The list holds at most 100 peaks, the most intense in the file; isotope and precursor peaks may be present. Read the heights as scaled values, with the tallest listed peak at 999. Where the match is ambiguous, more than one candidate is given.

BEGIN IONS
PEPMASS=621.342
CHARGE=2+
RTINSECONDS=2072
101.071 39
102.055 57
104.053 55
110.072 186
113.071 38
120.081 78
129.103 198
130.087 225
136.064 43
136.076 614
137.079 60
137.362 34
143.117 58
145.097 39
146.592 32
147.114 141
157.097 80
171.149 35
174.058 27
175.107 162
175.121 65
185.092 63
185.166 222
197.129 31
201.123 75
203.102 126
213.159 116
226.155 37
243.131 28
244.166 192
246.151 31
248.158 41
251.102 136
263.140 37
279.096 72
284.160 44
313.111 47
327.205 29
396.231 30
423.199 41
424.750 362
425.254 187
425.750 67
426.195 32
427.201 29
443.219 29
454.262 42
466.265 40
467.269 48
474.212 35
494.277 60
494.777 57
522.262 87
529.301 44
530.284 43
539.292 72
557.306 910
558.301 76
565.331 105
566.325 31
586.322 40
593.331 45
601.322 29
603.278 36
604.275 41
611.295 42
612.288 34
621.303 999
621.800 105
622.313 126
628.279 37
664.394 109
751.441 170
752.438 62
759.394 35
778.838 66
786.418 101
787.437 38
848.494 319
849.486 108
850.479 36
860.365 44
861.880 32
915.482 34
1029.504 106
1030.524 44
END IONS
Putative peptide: IVNESLGGLDPK [moderate, 75%]
Assignments: E immonium 102.055; y1-H2O 129.103; y1-NH3 130.087; y1 147.114; a2 185.166; b2 213.159; y2-H2O 226.155; y2 244.166; b3 327.205; y5 529.301; y6 586.322; y9 915.482

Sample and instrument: Organism: Saccharomyces cerevisiae. Recorded for this sample: material: mitochondria; genotype: wild type; method: Orbitrap Exploris 480, DDA positive mode. Protein cleavage by trypsin. MS/MS fragmentation: HCD.